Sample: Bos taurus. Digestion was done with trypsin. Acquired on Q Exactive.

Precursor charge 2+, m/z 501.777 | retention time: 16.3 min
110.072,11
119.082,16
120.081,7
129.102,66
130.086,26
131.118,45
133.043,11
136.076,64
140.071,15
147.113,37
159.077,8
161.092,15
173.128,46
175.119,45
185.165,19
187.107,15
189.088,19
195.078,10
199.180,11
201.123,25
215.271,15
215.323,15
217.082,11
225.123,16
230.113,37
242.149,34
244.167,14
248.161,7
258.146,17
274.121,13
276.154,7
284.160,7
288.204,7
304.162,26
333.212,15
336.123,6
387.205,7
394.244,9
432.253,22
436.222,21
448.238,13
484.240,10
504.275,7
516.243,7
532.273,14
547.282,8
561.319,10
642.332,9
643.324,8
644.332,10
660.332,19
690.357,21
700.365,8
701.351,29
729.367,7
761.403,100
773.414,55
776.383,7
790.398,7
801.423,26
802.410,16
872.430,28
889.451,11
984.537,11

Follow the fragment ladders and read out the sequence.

The precursor, m/z 501.777 with charge state 2+, has neutral mass 1001.539 Da.

y series, reading in from the C-terminus, initial value water plus a proton (19.018):
y1 147.113: +128.095 = K
y? 333.212: +186.099 = maybe W, or S + V; order not shown
y? 448.238: +115.026 = D
y? 561.319: +113.081 = L/I
y? 690.357: +129.038 = E
y? 761.403: +71.046 = A
y? 889.451: +128.048 = Q
Delta mass, final y ion to intact peptide (MH+): 113.10 = L/I

So far the sequence reads LQAELD<186.099>K, with masses in place of the unread parts. Mass does not tell L from I, so L stands for either.

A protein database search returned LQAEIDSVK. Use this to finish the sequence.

186.099 Da is SV, whose residues add up to 186.100.
Peptide mass: 1001.539 Da (calculated).

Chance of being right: 99%
Assigned peaks:
y1: 147.113
y3: 333.212
y4: 448.238
y5: 561.319
y6: 690.357
y7: 761.403
y8: 889.451
b2: 242.149
y1-H2O: 129.102
y1-NH3: 130.086
y8-NH3: 872.430
y8-H2O^2+: 436.222
b2-NH3: 225.123